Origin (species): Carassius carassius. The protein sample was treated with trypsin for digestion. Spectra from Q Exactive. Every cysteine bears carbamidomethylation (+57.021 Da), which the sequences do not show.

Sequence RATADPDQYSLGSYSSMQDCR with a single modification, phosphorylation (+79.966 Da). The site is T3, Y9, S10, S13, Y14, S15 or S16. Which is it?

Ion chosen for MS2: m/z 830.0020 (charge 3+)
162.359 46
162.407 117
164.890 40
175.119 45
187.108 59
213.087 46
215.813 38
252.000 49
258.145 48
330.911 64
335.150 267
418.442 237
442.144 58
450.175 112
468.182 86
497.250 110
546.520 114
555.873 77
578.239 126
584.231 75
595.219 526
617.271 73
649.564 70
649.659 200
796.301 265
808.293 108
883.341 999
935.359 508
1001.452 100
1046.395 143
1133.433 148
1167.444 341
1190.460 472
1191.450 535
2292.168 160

site: T3 | peptide: RAT(ph)ADPDQYSLGSYSSMQDCR. Take b8²⁺ at 468.182, b5 at 595.219 and b8 at 935.359: this evidence fits T3 and not Y9. The site that agrees with b8²⁺ at 468.182, b5 at 595.219 and b8 at 935.359 is T3 and not S10. For b5 at 595.219, b8 at 935.359 and y10 at 1190.460, T3 gives a match and placement on S13 gives none.

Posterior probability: 0.99
What each peak is:
* 175.119 = y1
* 213.087 = internal DP
* 258.145 = internal SLG
* 335.150 = y2
* 450.175 = y3
* 468.182 = b8²⁺
* 497.250 = b5-H3PO4
* 578.239 = y4
* 584.231 = b10-H2O²⁺
* 595.219 = b5
* 796.301 = y6
* 883.341 = y7
* 935.359 = b8
* 1046.395 = y8
* 1133.433 = y9
* 1167.444 = b10-H2O
* 1190.460 = y10